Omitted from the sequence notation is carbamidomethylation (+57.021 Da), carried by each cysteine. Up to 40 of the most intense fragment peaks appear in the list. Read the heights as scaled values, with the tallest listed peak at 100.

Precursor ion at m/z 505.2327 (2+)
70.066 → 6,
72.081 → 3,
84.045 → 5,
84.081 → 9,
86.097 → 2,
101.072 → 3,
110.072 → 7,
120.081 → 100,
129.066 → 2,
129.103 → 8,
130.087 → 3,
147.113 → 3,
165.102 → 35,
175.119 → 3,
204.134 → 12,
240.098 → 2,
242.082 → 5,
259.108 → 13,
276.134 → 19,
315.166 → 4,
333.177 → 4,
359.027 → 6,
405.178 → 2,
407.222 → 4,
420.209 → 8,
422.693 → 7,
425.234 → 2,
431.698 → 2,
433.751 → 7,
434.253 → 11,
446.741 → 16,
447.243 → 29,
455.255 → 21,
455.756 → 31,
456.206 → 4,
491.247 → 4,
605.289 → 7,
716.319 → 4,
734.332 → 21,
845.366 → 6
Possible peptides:
  FQENASEGK: 99%
PTMs: none
Molecular formula: C42H64N12O17
Precursor error: -0.4 ppm
Bond coverage: 8 of 8
Organism: Homo sapiens
Peak assignments:
* 84.045 = imm. E-H2O
* 84.081 = imm. K-NH3
* 101.072 = imm. Q
* 120.081 = imm. F
* 129.103 = y1-H2O
* 130.087 = y1-NH3
* 147.113 = y1
* 204.134 = y2
* 259.108 = b2-NH3
* 276.134 = b2
* 315.166 = y3-H2O
* 333.177 = y3
* 405.178 = b3
* 420.209 = y4
* 422.693 = y8-H2O++
* 431.698 = y8++
* 491.247 = y5
* 605.289 = y6
* 716.319 = y7-H2O
* 734.332 = y7
* 845.366 = y8-NH3

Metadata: Sample species: Homo sapiens. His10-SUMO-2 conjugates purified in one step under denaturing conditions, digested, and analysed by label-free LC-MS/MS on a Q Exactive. The digesting enzyme was trypsin. The method of fragmentation was HCD.